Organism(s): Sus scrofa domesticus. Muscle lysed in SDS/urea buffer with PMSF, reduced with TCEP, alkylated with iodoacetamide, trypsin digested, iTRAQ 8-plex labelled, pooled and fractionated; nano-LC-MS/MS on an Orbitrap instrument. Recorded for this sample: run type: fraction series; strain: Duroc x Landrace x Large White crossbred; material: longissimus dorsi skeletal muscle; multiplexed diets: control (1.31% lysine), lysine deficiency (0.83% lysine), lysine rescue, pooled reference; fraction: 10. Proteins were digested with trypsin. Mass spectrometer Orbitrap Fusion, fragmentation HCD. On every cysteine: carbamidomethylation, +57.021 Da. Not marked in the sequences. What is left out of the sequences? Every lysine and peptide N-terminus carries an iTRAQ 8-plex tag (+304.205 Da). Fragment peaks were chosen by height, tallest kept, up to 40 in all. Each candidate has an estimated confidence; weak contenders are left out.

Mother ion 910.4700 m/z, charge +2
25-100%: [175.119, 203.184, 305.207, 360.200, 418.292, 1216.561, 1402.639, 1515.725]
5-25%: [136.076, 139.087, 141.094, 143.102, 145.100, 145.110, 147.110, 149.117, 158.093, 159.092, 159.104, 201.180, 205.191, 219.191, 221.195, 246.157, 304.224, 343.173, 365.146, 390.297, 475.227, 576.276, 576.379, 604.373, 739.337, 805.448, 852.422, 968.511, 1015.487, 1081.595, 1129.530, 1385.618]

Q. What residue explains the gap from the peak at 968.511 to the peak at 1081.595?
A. The observed gap, 113.084, agrees with the residue mass of leucine or isoleucine (L/I), 113.084.

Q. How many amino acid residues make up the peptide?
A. 12 residues in total.

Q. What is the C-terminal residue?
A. Arginine, i.e. R.

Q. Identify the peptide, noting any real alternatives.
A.
* LWSNYLYTDNAR (confidence 99%)

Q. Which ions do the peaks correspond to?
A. 175.119 [y1+] | 246.157 [y2+] | 360.200 [y3+] | 475.227 [y4+] | 576.276 [y5+] | 739.337 [y6+] | 852.422 [y7+] | 1015.487 [y8+] | 1129.530 [y9+] | 1216.561 [y10+] | 1402.639 [y11+] | 604.373 [b2+] | 805.448 [b4+] | 968.511 [b5+] | 1081.595 [b6+] | 158.093 [y1-NH3+] | 343.173 [y3-NH3+] | 1385.618 [y11-NH3+] | 576.379 [a2+] | 365.146 [internal SNY] | 136.076 [immonium Y] | 159.092 [immonium W]

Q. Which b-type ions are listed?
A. b2, b4, b5 and b6.

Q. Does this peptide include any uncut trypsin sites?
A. Missed cleavages: none.

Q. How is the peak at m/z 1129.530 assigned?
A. m/z 1129.530, ion y9+, the last 9 residues (NYLYTDNAR), charge 1+.